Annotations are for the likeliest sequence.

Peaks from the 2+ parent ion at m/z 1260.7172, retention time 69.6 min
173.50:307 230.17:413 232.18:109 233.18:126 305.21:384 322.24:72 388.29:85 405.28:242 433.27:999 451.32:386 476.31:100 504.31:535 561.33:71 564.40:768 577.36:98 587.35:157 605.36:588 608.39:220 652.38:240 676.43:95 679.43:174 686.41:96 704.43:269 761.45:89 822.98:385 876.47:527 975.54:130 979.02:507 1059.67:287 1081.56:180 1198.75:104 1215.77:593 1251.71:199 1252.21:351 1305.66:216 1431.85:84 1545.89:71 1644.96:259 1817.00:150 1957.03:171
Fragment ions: intact tag 305.21 | a1 405.28 | b1 433.27 | y1 451.32 | a2 476.31 | b2 504.31 | y2 564.40 | a3 577.36 | b3-H2O 587.35 | b3 605.36 | a4 676.43 | y3 679.43 | b4-H2O 686.41 | b4 704.43 | b5 761.45 | y12^2 822.98 | b6 876.47 | b7 975.54 | b16^2 979.02 | y7 1059.67 | y8-NH3 1198.75 | y8 1215.77 | parent-H2O^2 1251.71 | parent-NH3^2 1252.21 | b10 1305.66 | y10 1431.85 | y11 1545.89 | y12 1644.96 | y14 1817.00 | b16 1957.03
Top candidate: (tmtpro)-QATVGDVNTDRPGLLDLK(tmtpro), 0.99
Modifications: a TMTpro tag on the N-terminus and a TMTpro tag on K18
Formula: C97[13C]14H188N26[15N]4O35
Monoisotopic mass: 2519.4204 Da
Cleavages seen: 13 of 17
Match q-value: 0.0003
Observed mass: 2519.420 Da
Residues the ladder does not order: T9-D10, P12-L15

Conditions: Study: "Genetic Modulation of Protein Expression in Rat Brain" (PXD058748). The sample derives from Rattus norvegicus. Experimental condition: material: whole brain. Digest: trypsin. Instrument: Orbitrap Fusion (fragmentation by HCD).